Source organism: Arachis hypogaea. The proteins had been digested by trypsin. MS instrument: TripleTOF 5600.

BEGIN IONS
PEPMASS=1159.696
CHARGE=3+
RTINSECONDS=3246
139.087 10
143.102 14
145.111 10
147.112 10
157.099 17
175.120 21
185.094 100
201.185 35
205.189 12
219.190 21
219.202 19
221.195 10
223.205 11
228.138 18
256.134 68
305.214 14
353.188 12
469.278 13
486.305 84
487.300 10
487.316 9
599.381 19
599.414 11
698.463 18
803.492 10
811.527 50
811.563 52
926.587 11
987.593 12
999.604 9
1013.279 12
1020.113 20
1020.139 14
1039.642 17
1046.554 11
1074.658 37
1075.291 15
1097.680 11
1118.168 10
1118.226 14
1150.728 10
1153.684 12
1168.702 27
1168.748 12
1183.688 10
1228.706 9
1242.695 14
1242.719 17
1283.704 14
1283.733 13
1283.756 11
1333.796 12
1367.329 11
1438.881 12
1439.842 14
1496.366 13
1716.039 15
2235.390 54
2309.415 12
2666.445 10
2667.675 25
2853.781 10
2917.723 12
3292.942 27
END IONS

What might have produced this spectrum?
- [+42.0106]-AAAPSPSSVK[+304.2054]PVPLLK[+304.2054]DELDIVIPTIR, probability 99%

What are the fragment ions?
185.09	b2
486.31	y4
256.13	b3
2235.39	y17
811.53	y7
1074.66	y24^3+
3292.94	y25
1168.70	y10
2667.68	y18
175.12	y1
1020.11	y15^2+
599.38	y5
228.14	a3
698.46	y6
157.10	a2
1039.64	y9
1716.04	y12
305.21	cleaved tag
1242.70	b10
1439.84	b22^2+
1496.37	b23^2+
1283.73	y11
469.28	y4-NH3
2309.42	b17
1153.68	parent-H2O^3+
353.19	b4
1097.68	b16^2+
2853.78	y20
1118.17	y17^2+
803.49	internal PSSVK[+304.2054]